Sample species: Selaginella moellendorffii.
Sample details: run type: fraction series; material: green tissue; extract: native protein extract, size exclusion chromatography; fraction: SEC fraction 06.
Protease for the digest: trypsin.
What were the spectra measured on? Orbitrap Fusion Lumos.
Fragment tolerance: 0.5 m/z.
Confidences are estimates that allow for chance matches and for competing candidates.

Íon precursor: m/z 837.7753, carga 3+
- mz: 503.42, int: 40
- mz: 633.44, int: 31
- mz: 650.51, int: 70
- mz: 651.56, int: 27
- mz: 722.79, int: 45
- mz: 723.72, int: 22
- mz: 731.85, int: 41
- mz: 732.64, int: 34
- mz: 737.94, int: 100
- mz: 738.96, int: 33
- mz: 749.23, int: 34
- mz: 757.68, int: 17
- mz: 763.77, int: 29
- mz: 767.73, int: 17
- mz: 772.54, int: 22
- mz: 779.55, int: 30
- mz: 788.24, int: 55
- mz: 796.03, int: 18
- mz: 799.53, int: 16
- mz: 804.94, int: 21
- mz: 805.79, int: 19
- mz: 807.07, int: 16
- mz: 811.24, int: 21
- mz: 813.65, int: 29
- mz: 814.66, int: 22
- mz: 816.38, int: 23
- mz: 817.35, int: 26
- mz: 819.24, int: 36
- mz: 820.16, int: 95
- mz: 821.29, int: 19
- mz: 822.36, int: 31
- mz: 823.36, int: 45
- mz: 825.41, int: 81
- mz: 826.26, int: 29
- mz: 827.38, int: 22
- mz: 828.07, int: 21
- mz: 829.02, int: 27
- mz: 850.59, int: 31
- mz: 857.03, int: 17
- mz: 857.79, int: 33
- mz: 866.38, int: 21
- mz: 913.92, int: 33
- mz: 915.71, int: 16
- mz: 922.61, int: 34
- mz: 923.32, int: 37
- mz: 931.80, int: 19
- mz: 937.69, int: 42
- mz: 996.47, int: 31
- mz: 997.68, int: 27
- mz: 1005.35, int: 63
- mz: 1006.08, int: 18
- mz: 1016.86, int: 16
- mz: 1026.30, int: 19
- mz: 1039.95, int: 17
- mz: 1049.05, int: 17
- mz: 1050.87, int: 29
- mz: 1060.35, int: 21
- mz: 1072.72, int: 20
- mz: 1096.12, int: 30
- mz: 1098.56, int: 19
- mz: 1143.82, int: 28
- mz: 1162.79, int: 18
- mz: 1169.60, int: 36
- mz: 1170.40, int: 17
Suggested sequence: LLAAEDKLDQNSYLSSLFSLQR
Conf.: 90%
Runners-up: nothing close
Chemical formula: C111H179N29O37
Calculated mass: 2510.3017 Da
Explained intensity: 23%
Bonds covered: 6 of 21
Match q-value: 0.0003
Fragment assignments: 503.42 [y4], 650.51 [y5], 651.56 [y5 iso1], 731.85 [b13 2+], 788.24 [b14 2+], 850.59 [y7], 931.80 [b17 2+], 937.69 [y8], 1005.35 [b18 2+], 1050.87 [y9], 1169.60 [b21 2+]